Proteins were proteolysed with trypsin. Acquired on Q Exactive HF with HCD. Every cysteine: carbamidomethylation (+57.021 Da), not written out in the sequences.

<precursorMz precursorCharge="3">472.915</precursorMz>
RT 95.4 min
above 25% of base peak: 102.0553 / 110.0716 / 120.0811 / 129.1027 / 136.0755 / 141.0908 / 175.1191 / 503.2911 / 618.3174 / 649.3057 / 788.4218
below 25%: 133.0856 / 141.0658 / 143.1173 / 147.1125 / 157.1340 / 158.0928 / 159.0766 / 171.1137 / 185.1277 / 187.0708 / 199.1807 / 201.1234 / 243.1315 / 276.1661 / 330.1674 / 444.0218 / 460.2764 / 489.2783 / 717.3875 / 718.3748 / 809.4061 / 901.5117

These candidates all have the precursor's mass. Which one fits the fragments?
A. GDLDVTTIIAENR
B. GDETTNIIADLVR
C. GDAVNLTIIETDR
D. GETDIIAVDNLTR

The answer is GETDIIAVDNLTR, option D. Counting the matched b and y ions gives 1 for A, 1 for B, 1 for C and 8 for D.

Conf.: 0.99
What each peak is: y1 175.1191 | y2 276.1661 | y4 503.2911 | y5 618.3174 | y6 717.3875 | y7 788.4218 | y8 901.5117 | b2 187.0708 | y1-NH3 158.0928 | a2 159.0766 | internal TDI 330.1674 | imm. E 102.0553